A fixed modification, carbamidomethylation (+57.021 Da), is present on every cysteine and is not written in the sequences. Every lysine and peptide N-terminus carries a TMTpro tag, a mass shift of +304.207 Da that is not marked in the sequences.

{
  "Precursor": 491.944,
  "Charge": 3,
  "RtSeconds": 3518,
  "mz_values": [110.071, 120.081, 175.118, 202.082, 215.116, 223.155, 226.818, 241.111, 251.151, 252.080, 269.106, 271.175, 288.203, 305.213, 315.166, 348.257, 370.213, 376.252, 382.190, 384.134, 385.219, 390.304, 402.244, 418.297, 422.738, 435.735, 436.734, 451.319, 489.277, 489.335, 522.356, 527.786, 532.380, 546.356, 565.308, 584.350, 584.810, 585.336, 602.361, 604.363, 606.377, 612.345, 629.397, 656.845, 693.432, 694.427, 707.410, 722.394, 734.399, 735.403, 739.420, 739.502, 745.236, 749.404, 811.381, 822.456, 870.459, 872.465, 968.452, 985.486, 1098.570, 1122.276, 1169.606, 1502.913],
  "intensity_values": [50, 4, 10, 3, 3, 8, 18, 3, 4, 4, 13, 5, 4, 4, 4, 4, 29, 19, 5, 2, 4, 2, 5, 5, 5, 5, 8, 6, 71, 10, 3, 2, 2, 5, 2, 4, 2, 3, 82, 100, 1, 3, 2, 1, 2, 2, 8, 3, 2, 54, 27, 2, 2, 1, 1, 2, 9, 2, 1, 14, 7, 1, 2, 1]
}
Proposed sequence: AIDMHISNLR
Chance of being right: 0.99
Modified residues: only the fixed ones; Explained intensity: 88%; Bond coverage: 9 of 9; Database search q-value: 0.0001; Measured neutral mass: 1472.810 Da
Matched peaks: imm H = 110.07 | y1 = 175.12 | internal SN = 202.08 | internal HI-28 = 223.16 | internal MH-28 = 241.11 | internal HI = 251.15 | internal MH = 269.11 | y2-17 = 271.18 | y2 = 288.20 | cleaved tag = 305.21 | internal ISN = 315.17 | a1 = 348.26 | y6^2 = 370.21 | b1 = 376.25 | internal MHI = 382.19 | internal DMH = 384.13 | y3-17 = 385.22 | y3 = 402.24 | y7^2 = 435.74 | b5^2 = 436.73 | y4 = 489.28 | b2 = 489.34 | b7-18^2 = 527.79 | y5-18 = 584.35 | b8-18^2 = 584.81 | y5-17 = 585.34 | y5 = 602.36 | b3 = 604.36 | a4 = 707.41 | y6-17 = 722.39 | b4 = 735.40 | y6 = 739.42 | y7 = 870.46 | b5 = 872.47 | y8-17 = 968.45 | y8 = 985.49 | y9 = 1098.57

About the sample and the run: Digestion protease: trypsin. The mass spectrometer was Orbitrap Fusion Lumos.